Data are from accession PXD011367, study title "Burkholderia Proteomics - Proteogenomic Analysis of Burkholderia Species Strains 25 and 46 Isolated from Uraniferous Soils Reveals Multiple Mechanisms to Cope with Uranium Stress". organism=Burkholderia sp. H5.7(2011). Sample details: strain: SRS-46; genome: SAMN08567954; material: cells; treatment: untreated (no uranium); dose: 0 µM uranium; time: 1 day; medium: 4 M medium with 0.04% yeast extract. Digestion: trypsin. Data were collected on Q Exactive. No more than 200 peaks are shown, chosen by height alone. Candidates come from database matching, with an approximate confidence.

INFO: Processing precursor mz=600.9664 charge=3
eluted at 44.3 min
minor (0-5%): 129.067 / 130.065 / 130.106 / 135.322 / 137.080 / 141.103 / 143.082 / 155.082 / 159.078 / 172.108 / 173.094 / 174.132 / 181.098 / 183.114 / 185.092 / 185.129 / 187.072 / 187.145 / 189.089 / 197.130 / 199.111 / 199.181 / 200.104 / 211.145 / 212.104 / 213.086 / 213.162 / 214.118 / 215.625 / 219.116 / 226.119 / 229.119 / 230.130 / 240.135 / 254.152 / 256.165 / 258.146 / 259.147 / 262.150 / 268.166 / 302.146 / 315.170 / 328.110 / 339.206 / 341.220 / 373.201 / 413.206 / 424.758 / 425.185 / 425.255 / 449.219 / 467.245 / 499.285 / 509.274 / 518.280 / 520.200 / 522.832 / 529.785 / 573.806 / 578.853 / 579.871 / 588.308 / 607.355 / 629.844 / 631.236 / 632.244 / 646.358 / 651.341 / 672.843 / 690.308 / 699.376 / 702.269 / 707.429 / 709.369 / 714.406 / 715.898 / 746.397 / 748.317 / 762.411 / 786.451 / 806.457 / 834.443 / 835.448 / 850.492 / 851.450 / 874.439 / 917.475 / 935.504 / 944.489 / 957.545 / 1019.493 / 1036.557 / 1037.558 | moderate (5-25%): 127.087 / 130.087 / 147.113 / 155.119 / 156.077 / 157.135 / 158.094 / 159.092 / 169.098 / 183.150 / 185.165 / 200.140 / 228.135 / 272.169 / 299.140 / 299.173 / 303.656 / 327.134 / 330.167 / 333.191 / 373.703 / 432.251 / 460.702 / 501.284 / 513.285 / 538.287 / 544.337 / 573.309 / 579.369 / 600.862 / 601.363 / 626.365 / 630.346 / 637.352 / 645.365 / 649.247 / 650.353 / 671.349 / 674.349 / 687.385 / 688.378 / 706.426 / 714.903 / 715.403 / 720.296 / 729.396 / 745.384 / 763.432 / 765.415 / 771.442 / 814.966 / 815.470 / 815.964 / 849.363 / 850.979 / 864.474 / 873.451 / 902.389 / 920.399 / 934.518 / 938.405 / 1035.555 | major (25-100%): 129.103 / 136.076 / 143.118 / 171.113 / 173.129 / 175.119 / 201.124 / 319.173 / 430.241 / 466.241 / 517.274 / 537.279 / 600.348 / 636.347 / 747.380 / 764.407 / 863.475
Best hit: TVETDGYTAVQVAFGSR - 0.99
Formula: C78H121N21O28; Mass error: +4.6 ppm; Share of listed intensity explained: 51%; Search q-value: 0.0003; Residues whose order the peaks leave open: T1-V2, T4-Y7
Ions assigned: 136.076 = immonium Y; 137.080 = immonium Y isotope; 143.118 = internal-AV-28; 155.082 = internal-TA-18; 158.094 = y_1-17; 171.113 = internal-AV; 173.094 = internal-TA; 173.129 = a_2; 174.132 = a_2 isotope; 175.119 = y_1; 183.114 = b_2-18; 200.140 = internal-VQ-28; 201.124 = b_2; 228.135 = internal-VQ; 229.119 = internal-VE; 262.150 = y_2; 299.173 = internal-AVQ; 302.146 = y_3-17; 319.173 = y_3; 330.167 = b_3; 373.703 = y_7-18^2+; 413.206 = b_4-18; 449.219 = y_4-17; 466.241 = y_4; 467.245 = y_4 isotope; 509.274 = y_10-18^2+; 537.279 = y_5; 538.287 = y_5 isotope; 636.347 = y_6; 637.352 = y_6 isotope; 746.397 = y_7-18; 747.380 = y_7-17; 748.317 = b_7-18; 764.407 = y_7; 765.415 = y_7 isotope; 849.363 = b_8-18; 863.475 = y_8; 864.474 = y_8 isotope; 920.399 = b_9-18; 934.518 = y_9; 938.405 = b_9; 1035.555 = y_10; 1036.557 = y_10 isotope; 1037.558 = y_10 2nd isotope